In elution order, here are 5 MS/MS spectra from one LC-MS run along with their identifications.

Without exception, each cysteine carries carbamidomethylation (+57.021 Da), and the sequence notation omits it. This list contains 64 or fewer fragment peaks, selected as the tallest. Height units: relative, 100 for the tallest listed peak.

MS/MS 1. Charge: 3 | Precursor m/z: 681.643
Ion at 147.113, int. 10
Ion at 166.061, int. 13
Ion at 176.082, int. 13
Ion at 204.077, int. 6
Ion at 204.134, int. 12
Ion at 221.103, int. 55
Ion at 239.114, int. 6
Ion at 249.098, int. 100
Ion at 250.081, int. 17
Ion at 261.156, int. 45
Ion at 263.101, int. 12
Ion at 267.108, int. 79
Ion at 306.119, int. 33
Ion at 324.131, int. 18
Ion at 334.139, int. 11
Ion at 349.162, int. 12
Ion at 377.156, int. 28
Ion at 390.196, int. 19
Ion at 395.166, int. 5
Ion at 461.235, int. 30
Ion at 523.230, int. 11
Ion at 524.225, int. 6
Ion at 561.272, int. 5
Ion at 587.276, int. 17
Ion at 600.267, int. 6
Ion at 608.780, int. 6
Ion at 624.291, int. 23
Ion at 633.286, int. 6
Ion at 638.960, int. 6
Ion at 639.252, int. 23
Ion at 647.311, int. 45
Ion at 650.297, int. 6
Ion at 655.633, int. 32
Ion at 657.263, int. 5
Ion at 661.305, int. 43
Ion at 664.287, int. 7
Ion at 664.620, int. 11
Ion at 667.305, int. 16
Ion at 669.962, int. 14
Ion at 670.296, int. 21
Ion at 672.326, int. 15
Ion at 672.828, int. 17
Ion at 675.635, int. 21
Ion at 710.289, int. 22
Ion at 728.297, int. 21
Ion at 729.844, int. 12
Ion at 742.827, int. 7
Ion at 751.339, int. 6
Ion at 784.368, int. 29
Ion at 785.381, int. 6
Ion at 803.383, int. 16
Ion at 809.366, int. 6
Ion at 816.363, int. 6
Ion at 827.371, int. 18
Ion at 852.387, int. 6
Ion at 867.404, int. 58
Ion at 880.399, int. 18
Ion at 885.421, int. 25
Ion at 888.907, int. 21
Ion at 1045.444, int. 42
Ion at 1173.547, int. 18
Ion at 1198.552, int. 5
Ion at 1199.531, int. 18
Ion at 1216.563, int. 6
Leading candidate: EHGAFDAVK[Carbamyl]CTHWAEGGK (prob. 99%)
Intensity explained: 67%; Species: Homo sapiens
Peak identities: 249.098: b(2)-H2O, 267.108: b(2), 867.404: y(8)-H2O, 647.311: y(6), 261.156: y(3), 1045.444: y(9), 306.119: b(3)-H2O, 461.235: y(5), 784.368: y(7), 377.156: b(4)-H2O, 885.421: y(8), 639.252: b(6)-H2O, 710.289: b(7)-H2O, 728.297: b(7), 888.907: y(16)++, 675.635: parent-H2O+++, 390.196: y(4), 324.131: b(3), 827.371: b(8), 1199.531: y(10)-NH3, 880.399: y(16)-NH3++, 263.101: int(FD), 204.134: y(2), 523.230: y(9)++, 334.139: int(AFD), 147.113: y(1), 742.827: y(13)-NH3++, 600.267: y(10)-NH3++, 816.363: y(14)-NH3++, 524.225: b(5)-H2O, 239.114: a(2), 1216.563: y(10), 608.780: y(10)++, 809.366: b(8)-H2O, 751.339: y(13)++, 395.166: b(4), 657.263: b(6), 1198.552: y(10)-H2O

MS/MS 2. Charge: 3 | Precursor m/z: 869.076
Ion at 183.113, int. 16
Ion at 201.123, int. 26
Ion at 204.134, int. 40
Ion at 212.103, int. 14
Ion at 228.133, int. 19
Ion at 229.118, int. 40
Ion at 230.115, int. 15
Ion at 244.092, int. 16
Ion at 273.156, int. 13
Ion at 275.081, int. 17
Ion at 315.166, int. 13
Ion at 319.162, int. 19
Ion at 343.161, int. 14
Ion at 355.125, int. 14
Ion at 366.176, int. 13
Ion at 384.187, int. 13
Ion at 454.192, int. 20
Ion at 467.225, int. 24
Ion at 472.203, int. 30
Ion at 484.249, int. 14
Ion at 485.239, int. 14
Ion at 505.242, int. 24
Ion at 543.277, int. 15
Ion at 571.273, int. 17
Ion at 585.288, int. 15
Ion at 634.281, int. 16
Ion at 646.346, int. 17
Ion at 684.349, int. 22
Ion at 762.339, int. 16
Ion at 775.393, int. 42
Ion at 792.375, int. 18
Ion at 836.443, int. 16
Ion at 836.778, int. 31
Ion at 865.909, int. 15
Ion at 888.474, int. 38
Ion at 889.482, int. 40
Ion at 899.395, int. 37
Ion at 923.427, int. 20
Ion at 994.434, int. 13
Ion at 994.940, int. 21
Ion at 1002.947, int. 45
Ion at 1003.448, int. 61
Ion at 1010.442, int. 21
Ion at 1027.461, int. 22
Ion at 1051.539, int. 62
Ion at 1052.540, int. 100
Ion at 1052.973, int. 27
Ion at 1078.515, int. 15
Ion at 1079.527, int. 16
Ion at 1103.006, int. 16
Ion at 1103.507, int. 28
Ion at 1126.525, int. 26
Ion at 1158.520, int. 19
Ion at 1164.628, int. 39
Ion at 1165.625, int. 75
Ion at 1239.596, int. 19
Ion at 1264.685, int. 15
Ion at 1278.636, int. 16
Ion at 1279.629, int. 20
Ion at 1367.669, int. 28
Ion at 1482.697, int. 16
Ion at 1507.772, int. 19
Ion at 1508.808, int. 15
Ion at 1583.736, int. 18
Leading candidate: [Carbamyl]-KTQTVCNFTDGALVQHQEWDGK (prob. 99%)
Intensity explained: 39%; Species: Homo sapiens
Peak identities: 1003.448: y(17)++ 13C, 1002.947: y(17)++, 204.134: y(2), 899.395: y(7), 1367.669: y(12), 1103.507: y(19)++ 13C, 1126.525: y(9), 505.242: y(4), 1027.461: y(8), 994.940: y(17)-NH3++ 13C, 1010.442: y(8)-NH3, 319.162: y(3), 1158.520: y(20)-NH3++, 1239.596: y(10), 792.375: y(14)++, 1583.736: y(14), 244.092: int(DGA), 634.281: y(5), 762.339: y(6), 1103.006: y(19)++, 1482.697: y(13), 865.909: y(15)++, 485.239: b(4)-NH3, 484.249: b(4)-H2O, 273.156: b(2), 994.434: y(17)-NH3++, 384.187: b(3)-NH3

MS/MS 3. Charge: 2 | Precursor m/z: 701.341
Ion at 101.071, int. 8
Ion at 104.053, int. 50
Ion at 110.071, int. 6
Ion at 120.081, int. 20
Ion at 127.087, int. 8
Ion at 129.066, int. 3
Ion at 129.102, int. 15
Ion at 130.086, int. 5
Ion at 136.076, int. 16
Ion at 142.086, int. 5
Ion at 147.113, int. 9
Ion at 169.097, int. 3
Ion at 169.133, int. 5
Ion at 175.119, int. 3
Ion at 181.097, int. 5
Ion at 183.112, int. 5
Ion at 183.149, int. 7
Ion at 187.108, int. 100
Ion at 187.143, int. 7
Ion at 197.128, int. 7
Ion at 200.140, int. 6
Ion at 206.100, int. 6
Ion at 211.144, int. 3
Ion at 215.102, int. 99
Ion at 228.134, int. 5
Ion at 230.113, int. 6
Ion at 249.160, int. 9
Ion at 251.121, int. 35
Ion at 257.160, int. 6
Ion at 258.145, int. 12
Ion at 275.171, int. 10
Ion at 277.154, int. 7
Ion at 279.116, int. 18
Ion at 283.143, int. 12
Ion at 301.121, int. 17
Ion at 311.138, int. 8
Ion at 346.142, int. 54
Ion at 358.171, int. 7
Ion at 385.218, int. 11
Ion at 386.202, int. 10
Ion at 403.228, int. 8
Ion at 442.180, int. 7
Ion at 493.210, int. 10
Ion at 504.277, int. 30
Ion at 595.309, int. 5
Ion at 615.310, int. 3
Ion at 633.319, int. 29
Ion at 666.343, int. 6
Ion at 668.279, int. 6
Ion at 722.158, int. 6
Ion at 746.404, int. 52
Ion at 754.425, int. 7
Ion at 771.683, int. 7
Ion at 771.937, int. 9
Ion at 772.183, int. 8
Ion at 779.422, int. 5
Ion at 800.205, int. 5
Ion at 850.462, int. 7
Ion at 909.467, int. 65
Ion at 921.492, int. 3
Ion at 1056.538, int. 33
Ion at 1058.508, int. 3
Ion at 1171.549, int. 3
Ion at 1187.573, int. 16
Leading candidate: DVMFYLETQQK (prob. 99%)
Intensity explained: 81%; Species: Homo sapiens
Peak identities: 187.108: a(2), 215.102: b(2), 909.467: y(7), 346.142: b(3), 746.404: y(6), 104.053: imm M, 251.121: int(MF-CO), 1056.538: y(8), 504.277: y(4), 633.319: y(5), 120.081: imm F, 279.116: int(MF), 136.076: imm Y, 1187.573: y(9), 129.102: y(1)-H2O, 283.143: int(FY-CO), 258.145: y(2)-NH3, 385.218: y(3)-H2O, 386.202: y(3)-NH3, 493.210: b(4), 275.171: y(2), 147.113: y(1), 249.160: int(YL-CO), 311.138: int(FY), 101.071: imm Q, 403.228: y(3), 277.154: int(YL), 358.171: int(TQQ), 442.180: int(MFY), 257.160: y(2)-H2O, 230.113: int(TQ), 130.086: y(1)-NH3, 615.310: y(5)-H2O

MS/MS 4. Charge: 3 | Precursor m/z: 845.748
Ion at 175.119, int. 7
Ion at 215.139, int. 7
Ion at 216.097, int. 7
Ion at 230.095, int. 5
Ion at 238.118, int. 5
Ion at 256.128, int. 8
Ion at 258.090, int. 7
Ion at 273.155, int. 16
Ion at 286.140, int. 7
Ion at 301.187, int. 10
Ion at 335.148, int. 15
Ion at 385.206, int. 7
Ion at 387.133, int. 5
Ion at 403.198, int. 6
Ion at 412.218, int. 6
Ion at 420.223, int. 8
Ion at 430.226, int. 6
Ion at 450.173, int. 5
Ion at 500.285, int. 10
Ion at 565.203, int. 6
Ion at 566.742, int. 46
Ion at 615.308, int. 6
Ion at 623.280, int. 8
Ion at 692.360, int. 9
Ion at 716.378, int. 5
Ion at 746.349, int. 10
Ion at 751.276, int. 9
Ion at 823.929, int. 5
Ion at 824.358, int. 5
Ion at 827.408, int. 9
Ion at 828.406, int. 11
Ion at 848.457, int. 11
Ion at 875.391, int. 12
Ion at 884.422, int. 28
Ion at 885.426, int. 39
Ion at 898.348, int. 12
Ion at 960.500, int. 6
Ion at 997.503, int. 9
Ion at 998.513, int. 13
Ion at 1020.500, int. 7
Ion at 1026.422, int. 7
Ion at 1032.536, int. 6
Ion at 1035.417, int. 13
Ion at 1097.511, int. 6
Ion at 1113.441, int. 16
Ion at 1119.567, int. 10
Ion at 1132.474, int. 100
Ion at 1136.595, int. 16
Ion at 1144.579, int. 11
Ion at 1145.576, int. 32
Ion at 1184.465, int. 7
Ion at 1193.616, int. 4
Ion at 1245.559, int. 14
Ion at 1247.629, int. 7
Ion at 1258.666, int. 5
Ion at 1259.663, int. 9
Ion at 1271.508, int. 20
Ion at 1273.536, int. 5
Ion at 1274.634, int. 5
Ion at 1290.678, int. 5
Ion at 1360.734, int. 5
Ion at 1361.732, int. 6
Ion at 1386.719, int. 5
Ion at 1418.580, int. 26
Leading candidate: YKSEALGVGDVK[Carbamyl]LPCEMDAQGPK (prob. 90%) / [Carbamyl]-YKSEALGVGDVKLPCEMDAQGPK (prob. 10%)
Same sequence; the site is what is uncertain.
Intensity explained: 40%; Species: Homo sapiens
Peak identities (first sequence): 1132.474: y(10), 566.742: y(10)++, 1245.559: y(11), 1035.417: y(9), 875.391: y(8), 848.457: b(8), 301.187: y(3), 500.285: y(5), 1119.567: b(11), 746.349: y(7), 692.360: b(6), 623.280: y(11)++, 1020.500: b(10), 258.090: int(PC), 412.218: y(4)-NH3, 615.308: y(6), 1290.678: b(12), 1386.719: b(13)-NH3, 387.133: int(PCE), 230.095: int(PC-CO)

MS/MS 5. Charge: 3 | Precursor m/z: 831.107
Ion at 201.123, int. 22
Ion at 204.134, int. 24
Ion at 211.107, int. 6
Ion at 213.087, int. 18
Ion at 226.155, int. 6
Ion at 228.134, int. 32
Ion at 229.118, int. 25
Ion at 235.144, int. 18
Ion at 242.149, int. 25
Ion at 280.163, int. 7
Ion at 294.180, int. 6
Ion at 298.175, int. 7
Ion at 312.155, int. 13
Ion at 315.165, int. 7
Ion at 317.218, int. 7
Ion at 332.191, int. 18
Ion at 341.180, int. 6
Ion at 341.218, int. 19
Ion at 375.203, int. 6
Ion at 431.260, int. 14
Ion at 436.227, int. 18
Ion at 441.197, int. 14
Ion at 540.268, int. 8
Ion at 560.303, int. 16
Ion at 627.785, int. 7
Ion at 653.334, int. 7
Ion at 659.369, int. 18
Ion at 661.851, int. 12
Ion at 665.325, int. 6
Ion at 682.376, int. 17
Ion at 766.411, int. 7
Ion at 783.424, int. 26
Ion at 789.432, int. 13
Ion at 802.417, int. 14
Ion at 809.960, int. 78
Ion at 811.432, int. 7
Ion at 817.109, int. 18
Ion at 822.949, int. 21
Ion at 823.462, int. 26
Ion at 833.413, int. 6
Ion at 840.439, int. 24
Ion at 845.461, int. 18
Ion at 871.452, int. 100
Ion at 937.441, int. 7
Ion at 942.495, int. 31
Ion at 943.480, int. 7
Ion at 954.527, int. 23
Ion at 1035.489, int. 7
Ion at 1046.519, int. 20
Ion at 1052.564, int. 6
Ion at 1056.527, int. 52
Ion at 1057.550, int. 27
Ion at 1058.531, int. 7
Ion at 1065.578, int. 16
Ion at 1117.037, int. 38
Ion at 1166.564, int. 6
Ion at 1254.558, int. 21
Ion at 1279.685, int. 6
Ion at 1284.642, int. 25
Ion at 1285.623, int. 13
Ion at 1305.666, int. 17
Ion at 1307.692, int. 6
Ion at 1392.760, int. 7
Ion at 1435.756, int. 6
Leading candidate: KPDIDITGPK[Carbamyl]VDINAPDVEVQGK (prob. 99%)
Intensity explained: 53%; Species: Homo sapiens
Peak identities: 871.452: y(8), 1056.527: y(10), 228.134: int(IN), 942.495: y(9), 783.424: b(7), 1284.642: y(12), 229.118: int(DI), 840.439: b(8), 204.134: y(2), 201.123: int(DI-CO), 332.191: y(3), 659.369: y(6), 213.087: int(PD), 436.227: y(8)++, 1305.666: b(12)-NH3, 682.376: b(6), 560.303: y(5), 431.260: y(4), 441.197: int(PDID), 802.417: b(15)-NH3++, 312.155: int(PDV), 661.851: b(12)++, 540.268: int(PDVEV), 315.165: y(3)-NH3, 653.334: b(12)-NH3++, 1435.756: b(13), 341.180: b(3), 226.155: b(2)

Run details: This one is from Homo sapiens. Conditions of this sample: strain: LoVo. Proteolysis: trypsin. Frag. method: HCD.